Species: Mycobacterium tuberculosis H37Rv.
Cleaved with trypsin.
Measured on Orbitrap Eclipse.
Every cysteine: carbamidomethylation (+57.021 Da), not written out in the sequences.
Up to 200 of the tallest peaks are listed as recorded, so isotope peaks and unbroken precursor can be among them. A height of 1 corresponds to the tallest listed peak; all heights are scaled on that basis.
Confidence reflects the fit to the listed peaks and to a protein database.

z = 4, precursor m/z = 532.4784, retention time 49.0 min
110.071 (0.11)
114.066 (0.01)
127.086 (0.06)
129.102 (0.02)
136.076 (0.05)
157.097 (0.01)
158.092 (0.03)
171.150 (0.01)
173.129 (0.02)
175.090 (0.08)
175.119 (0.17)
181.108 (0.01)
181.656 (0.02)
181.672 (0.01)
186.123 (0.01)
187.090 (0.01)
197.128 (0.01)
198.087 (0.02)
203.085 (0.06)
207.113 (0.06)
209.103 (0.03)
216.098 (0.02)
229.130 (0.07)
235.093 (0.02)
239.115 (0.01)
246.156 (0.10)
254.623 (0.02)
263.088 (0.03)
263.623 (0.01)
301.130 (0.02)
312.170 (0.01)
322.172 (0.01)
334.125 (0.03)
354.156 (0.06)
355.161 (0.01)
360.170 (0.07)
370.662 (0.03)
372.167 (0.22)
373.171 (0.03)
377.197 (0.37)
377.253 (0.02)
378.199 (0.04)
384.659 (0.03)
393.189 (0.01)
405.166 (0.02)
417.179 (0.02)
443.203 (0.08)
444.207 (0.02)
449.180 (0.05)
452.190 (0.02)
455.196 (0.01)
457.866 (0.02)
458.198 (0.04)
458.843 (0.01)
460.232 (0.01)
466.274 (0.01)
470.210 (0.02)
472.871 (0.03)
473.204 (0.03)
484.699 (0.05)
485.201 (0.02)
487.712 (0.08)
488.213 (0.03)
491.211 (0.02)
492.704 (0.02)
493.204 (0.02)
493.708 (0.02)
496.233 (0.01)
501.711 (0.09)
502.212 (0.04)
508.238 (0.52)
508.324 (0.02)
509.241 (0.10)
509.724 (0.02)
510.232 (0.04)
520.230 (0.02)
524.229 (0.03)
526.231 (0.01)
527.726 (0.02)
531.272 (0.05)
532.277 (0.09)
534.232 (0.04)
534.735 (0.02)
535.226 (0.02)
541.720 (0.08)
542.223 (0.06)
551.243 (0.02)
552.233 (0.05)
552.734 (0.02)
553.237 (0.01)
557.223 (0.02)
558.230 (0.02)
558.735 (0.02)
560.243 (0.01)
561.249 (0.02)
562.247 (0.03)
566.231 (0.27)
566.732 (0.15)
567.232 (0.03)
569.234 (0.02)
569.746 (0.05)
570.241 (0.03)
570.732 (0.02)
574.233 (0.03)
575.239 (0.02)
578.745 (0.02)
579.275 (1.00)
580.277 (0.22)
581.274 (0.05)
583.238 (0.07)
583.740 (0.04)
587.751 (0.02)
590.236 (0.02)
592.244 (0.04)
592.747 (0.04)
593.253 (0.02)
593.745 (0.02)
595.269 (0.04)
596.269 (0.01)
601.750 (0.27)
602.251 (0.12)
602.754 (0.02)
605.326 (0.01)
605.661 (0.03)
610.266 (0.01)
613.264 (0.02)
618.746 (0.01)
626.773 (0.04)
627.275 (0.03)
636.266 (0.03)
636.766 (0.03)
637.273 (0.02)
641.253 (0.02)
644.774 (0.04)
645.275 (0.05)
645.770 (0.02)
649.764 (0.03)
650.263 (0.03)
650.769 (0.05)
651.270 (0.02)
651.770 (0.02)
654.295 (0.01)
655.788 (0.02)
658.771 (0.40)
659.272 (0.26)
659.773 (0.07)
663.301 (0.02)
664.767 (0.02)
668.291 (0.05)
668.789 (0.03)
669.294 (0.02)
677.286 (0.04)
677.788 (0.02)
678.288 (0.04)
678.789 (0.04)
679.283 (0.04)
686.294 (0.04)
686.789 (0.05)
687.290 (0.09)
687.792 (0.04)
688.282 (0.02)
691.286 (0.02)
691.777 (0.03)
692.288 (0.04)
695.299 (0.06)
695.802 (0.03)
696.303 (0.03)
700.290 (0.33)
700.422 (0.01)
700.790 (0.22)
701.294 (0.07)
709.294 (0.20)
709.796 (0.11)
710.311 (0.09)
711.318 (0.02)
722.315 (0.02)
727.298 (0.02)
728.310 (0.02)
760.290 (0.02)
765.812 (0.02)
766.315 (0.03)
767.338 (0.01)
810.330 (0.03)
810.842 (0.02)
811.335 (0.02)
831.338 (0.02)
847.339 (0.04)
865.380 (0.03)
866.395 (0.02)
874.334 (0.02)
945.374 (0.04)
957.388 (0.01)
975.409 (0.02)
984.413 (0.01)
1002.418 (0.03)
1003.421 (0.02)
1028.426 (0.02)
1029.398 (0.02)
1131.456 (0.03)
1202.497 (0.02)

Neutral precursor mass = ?
It comes to 2125.884 Da, via (m/z − 1.00728) × 4.

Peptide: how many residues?
The peptide has 19 residues.

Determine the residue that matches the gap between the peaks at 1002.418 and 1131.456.
With a residue mass of 129.043, glutamate (E) matches the gap of 129.038.

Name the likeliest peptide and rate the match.
AYHAM(+15.99)SSTHEANTMAMMAR (prob. 99%)

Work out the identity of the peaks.
  175.119 y1
  246.156 y2
  377.197 y3
  508.238 y4
  254.623 y4++
  579.275 y5
  710.311 y6
  1028.426 y18++
  372.167 b3
  443.203 b4
  590.236 b5
  1002.418 b9
  501.711 b9++
  1131.456 b10
  566.231 b10++
  1202.497 b11
  601.750 b11++
  658.771 b12++
  709.294 b13++
  810.330 b15++
  158.092 y1-NH3
  229.130 y2-NH3
  360.170 y3-NH3
  491.211 y4-NH3
  562.247 y5-NH3
  354.156 b3-H2O
  847.339 b8-H2O
  492.704 b9-H2O++
  557.223 b10-H2O++
  649.764 b12-H2O++
  650.263 b12-NH3++
  700.290 b13-H2O++
  765.812 b14-H2O++
  207.113 a2
  175.090 internal MA-CO
  181.108 internal HA-CO
  198.087 internal NT-H2O
  203.085 internal MA
  209.103 internal HA
  216.098 internal NT
  235.093 internal MM-CO
  239.115 internal TH
  263.088 internal MM
  301.130 internal YH
  334.125 internal MAM
  405.166 internal AMMA
  452.190 internal HEAN
  110.071 imm H
  136.076 imm Y
  355.161 b3-H2O isotope
  373.171 b3 isotope
  378.199 y3 isotope
  444.207 b4 isotope
  493.204 b9-H2O++ isotope
  493.708 b9-H2O++ 2nd isotope
  502.212 b9++ isotope
  509.241 y4 isotope
  566.732 b10++ isotope
  567.232 b10++ 2nd isotope
  580.277 y5 isotope
  602.251 b11++ isotope
  602.754 b11++ 2nd isotope
  650.769 b12-NH3++ isotope
  651.270 b12-NH3++ 2nd isotope
  651.770 b12-NH3++ 3rd isotope
  659.272 b12++ isotope
  659.773 b12++ 2nd isotope
  700.790 b13-H2O++ isotope
  701.294 b13-H2O++ 2nd isotope
  709.796 b13++ isotope
  711.318 y6 isotope
  766.315 b14-H2O++ isotope
  1003.421 b9 isotope

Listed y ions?
y1, y2, y3, y4, y5, y6 and y18.

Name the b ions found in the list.
b3, b4, b5, b9, b10, b11, b12, b13 and b15.